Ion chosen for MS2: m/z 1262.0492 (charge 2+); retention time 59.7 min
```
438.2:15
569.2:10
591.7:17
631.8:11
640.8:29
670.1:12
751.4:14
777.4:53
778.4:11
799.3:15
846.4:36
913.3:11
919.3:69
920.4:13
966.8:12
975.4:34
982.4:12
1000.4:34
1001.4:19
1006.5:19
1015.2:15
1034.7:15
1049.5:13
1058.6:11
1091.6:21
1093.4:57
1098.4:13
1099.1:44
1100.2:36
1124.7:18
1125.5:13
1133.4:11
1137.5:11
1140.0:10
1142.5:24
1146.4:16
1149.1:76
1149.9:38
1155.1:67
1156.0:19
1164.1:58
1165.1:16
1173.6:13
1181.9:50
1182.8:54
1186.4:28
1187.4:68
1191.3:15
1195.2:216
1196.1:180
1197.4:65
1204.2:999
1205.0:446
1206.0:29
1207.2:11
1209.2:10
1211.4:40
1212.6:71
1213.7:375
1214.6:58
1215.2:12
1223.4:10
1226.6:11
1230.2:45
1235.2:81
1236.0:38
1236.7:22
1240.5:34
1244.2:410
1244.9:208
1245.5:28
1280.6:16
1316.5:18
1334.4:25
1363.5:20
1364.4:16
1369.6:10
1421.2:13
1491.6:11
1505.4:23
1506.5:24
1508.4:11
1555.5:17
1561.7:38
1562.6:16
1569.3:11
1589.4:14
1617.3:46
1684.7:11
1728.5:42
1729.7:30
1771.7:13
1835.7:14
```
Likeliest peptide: EPTKPLES(+79.97)PTS(+79.97)PVSNETTSSFK [60%]; alternatively EPTKPLES(+79.97)PT(+79.97)SPVSNETTSSFK [20%]; alternatively EPTKPLESPT(+79.97)S(+79.97)PVSNETTSSFK [5%]
From protein: A-kinase anchor protein 12 (Akap12, Q9WTQ5); Protein positions: 263-284; Neutral mass: 2522.084 Da
Fragment matches (first sequence): y21++ at 1197.4, y10 at 1099.1, y15 at 1728.5, y10 13C at 1100.2, b13-NH3 at 1506.5, b13-H2O at 1505.4

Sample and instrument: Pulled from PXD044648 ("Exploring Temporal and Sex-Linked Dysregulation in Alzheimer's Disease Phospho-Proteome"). The sample is from Mus musculus. Global hippocampal phosphoproteome profiling of the 5XFAD familial Alzheimer's disease mouse model versus wild-type mice across three ages (three, six and nine months) with equal numbers of males and females. These runs belong to the nine-month time point. Conditions of this sample: material: hippocampus; time: 9 months of age; extract: TiO2-enriched phosphopeptides. The peptides come from proteins digested with trypsin. Which instrument and fragmentation? LTQ Orbitrap Elite and CID. Fragment tolerance: 0.5 m/z.